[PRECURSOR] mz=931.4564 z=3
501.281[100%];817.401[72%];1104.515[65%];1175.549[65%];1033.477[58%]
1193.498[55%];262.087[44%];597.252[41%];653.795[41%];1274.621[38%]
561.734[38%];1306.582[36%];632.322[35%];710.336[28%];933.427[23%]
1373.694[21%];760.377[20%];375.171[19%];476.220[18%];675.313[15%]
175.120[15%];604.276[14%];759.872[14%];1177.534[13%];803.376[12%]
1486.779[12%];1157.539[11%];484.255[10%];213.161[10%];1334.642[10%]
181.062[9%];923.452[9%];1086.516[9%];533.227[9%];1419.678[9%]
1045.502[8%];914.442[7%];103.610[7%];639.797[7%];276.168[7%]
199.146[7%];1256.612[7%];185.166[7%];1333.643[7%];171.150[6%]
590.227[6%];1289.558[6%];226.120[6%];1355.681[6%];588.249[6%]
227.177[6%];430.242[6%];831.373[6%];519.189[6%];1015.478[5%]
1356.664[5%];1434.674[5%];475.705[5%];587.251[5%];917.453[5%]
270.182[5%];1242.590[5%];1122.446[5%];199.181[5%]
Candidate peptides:
1. NM[Oxidation]ITGAAQM[Oxidation]DGAIIVVAATDGQMPQTR - 99%
PTMs: oxidation on M2 and oxidation on M9 | Molecular formula: C114H194N34O41S3 | Mass error: +6.1 ppm | From protein: Elongation factor Tu, mitochondrial (TUF1, P02992) | Position in protein: 127-153 | Residues the ladder does not order: N1-M2, G5-A6, M9-A12, T19-D20, P24-Q25
What each peak is: y1 at 175.12 | y2 at 276.17 | y4 at 501.28 | y5 at 632.32 | y6 at 760.38 | y7 at 817.40 | y9 at 1033.48 | y10 at 1104.52 | y11 at 1175.55 | y12 at 1274.62 | y13 at 1373.69 | y14 at 1486.78 | b2 at 262.09 | b3 at 375.17 | b4 at 476.22 | b6 at 604.28 | b7 at 675.31 | b8 at 803.38 | b12 at 1193.50 | b13 at 1306.58 | b14 at 1419.68 | y4-NH3 at 484.26 | y11-H2O at 1157.54 | y12-H2O at 1256.61 | y13-H2O at 1355.68 | y13-NH3 at 1356.66 | b6-NH3 at 587.25 | b13-CH4SO at 1242.59 | b13-NH3 at 1289.56 | internal-VV-CO at 171.15 | internal-IV-CO at 185.17 | internal-VV at 199.15 | internal-II-CO at 199.18 | internal-IV at 213.16 | internal-PQ at 226.12 | internal-II at 227.18 | internal-VVA at 270.18

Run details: Sample origin: Saccharomyces cerevisiae. Recorded for this sample: material: mitochondria; genotype: fmp40 deletion; method: Orbitrap Exploris 480, DDA positive mode. Protease for the digest: trypsin. Fragmentation was carried out by HCD.